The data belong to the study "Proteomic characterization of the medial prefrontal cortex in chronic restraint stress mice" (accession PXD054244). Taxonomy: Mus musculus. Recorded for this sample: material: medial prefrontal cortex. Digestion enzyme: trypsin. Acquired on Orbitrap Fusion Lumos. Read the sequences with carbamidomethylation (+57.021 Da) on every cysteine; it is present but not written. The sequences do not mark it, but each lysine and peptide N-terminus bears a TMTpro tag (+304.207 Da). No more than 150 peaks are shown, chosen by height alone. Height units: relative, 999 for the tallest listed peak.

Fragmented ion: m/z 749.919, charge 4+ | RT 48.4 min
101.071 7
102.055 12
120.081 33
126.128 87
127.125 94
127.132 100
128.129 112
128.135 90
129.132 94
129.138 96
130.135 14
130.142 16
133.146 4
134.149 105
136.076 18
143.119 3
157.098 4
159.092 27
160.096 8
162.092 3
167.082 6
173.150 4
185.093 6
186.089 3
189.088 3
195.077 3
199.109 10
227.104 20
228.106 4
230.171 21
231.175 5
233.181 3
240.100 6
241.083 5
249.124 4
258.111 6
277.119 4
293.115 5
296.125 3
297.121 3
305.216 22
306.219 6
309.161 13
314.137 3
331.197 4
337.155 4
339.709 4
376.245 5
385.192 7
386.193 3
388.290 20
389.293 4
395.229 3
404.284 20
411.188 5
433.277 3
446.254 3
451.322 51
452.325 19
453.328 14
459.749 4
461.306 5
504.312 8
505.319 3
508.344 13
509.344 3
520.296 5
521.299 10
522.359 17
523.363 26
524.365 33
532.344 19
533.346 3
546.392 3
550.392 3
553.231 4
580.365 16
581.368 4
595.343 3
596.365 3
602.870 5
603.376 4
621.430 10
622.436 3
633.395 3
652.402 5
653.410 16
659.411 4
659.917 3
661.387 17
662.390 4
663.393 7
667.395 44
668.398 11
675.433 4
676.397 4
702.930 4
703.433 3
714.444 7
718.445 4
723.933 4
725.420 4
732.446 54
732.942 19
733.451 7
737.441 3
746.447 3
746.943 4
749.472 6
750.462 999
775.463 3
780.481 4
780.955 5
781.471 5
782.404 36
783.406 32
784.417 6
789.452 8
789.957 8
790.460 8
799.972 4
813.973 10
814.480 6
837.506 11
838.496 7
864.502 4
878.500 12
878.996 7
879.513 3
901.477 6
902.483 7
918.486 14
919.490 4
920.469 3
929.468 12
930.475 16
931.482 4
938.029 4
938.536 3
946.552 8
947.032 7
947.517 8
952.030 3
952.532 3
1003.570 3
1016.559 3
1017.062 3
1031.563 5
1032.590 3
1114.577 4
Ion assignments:
m/z 101.071: imm. Q
m/z 102.055: imm. E
m/z 120.081: imm. F
m/z 126.128: reporter ion
m/z 127.125: reporter ion
m/z 127.132: reporter ion
m/z 128.129: reporter ion
m/z 128.135: reporter ion
m/z 129.132: reporter ion
m/z 129.138: reporter ion
m/z 130.135: reporter ion
m/z 130.142: reporter ion
m/z 133.146: reporter ion
m/z 134.149: reporter ion
m/z 136.076: imm. Y
m/z 305.216: whole tag
m/z 306.219: whole tag iso1
m/z 404.284: b1+
m/z 451.322: y1+
m/z 452.325: y1+ iso1
m/z 532.344: b2+
m/z 533.346: b2+ iso1
m/z 580.365: y2+
m/z 581.368: y2+ iso1
m/z 633.395: a3+
m/z 661.387: b3+
m/z 662.390: b3+ iso1
m/z 667.395: y3+
m/z 668.398: y3+ iso1
m/z 723.933: b7-NH3++
m/z 725.420: internal KYE
m/z 732.446: b7++
m/z 732.942: b7++ iso1
m/z 733.451: b7++ iso2
m/z 780.481: y4+
m/z 789.452: b4+
m/z 790.460: b4+ iso1
m/z 813.973: b8++
m/z 814.480: b8++ iso1
m/z 837.506: y5+
m/z 878.500: b9++
m/z 878.996: b9++ iso1
m/z 918.486: b5+
m/z 919.490: b5+ iso1
m/z 952.030: b10++
m/z 952.532: b10++ iso1
m/z 1016.559: b11++
m/z 1017.062: b11++ iso1
m/z 1031.563: b6+
Possible peptides: {"VQEQELKYEFEQGLSEK": "99%"}
Mods: only the fixed ones
Calculated mass: 2995.6324 Da
Bond coverage: 16 of 16
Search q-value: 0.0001
Source protein: MICOS complex subunit Mic60 (Immt, Q8CAQ8)
Organism: Mus musculus
Measured neutral mass: 2995.647 Da